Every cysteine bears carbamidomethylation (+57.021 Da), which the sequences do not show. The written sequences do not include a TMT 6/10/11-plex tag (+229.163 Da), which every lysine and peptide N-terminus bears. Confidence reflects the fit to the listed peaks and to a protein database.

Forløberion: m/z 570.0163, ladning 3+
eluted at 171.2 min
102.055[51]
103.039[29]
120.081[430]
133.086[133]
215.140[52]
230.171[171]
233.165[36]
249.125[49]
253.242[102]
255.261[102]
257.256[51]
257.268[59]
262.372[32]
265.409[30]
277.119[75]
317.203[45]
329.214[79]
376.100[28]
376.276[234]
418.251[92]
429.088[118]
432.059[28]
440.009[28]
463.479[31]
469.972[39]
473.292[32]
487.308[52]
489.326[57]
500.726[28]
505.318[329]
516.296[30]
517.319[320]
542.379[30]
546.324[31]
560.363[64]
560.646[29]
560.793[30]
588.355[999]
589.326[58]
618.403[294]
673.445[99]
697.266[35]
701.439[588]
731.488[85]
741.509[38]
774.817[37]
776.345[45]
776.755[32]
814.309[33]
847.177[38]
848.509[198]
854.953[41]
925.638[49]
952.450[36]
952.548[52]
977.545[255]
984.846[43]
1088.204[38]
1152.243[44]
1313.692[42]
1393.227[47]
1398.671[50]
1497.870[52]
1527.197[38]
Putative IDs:
#1 STVAIFEILEK	very strong
Formula: C74[13C]8H136N14[15N]2O22
Error: +2.7 ppm
Intensity explained: 69%
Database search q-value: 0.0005
Species: Cyprinodon variegatus
Observed mass: 1707.027 Da
Matched peaks:
102.055 → Imm-E
120.081 → Imm-F
230.171 → whole tag
249.125 → int(FE-28)
277.119 → int(FE)
317.203 → b1
376.276 → y1
418.251 → b2
487.308 → y2-18
489.326 → a3
505.318 → y2
517.319 → b3
560.363 → a4
588.355 → b4
618.403 → y3
673.445 → a5
701.439 → b5
731.488 → y4
848.509 → b6
977.545 → b7

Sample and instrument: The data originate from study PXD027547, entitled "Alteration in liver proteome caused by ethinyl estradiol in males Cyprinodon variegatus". Sample species: Cyprinodon variegatus. Recorded for this sample: run type: fraction series; material: liver; sex: male; TMT mix: 5 ethinyl estradiol 100 ng/L pools and 5 solvent control (DMSO) pools; time: 7 days exposure. The enzyme used for digestion was trypsin. Acquired on LTQ Orbitrap Elite.